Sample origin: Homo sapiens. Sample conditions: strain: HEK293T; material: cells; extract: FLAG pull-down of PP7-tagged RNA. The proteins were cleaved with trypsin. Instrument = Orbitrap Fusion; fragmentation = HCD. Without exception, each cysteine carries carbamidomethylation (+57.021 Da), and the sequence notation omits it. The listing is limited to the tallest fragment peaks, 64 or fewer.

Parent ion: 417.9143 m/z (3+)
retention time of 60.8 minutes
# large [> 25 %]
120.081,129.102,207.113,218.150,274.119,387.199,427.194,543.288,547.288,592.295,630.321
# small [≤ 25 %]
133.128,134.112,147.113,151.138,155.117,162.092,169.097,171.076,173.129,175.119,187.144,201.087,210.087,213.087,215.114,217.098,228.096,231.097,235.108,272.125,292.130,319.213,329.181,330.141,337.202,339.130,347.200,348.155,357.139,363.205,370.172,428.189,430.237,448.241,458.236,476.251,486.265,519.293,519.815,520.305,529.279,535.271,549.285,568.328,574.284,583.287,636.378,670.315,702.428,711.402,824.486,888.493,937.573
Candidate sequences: {"VNTLIR(+6)PDGEK(+4)": "90%"}
Calculated monoisotopic mass: 1250.7228 Da
Share of listed intensity explained: 9%
Backbone bonds with an ion: 7 of 10
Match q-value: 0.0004
Protein match: Large ribosomal subunit protein uL23 (RPL23A, P62750)
Taxon: Homo sapiens
Order taken from the database: V1-N2, P7-D8, G9-E10
Fragment annotation: 133.128 -> y1-H2O | 134.112 -> y1-NH3 | 151.138 -> y1 | 337.202 -> y3 | 347.200 -> y6-H2O^2 | 519.815 -> y9^2 | 549.285 -> y5 | 568.328 -> y10-NH3^2 | 711.402 -> y6 | 824.486 -> y7 | 937.573 -> y8